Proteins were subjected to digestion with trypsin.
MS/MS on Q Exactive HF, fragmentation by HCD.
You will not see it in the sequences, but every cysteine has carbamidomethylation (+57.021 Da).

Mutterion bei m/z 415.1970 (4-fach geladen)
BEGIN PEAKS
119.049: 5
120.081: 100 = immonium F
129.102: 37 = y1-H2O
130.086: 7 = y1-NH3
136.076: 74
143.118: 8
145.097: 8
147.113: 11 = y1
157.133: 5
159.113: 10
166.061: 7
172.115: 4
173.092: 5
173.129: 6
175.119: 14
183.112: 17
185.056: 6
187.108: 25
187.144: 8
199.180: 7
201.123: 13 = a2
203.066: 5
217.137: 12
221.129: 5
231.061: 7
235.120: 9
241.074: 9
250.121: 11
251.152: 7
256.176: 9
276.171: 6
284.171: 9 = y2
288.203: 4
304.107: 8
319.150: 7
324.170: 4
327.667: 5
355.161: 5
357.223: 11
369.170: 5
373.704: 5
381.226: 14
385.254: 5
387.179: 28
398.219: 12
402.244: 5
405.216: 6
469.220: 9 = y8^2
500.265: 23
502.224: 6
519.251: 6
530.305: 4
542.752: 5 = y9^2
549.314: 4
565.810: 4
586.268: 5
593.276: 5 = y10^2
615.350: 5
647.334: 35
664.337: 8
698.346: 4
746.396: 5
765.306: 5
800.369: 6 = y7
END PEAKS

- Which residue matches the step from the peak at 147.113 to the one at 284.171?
  The spacing of 137.058 matches histidine (H), whose residue mass is 137.059.

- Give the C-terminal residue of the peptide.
  It is lysine (K).

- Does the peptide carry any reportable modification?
  Nope.

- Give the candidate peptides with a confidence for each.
  EVMITFHDVGMNHK
Posterior probability: 90%

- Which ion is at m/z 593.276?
  The m/z 593.276 peak is y10^2, meaning the last 10 residues (TFHDVGMNHK), charge 2+.

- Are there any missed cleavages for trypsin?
  Missed cleavages: none.

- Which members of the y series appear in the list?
  y1, y2, y7, y8, y9 and y10.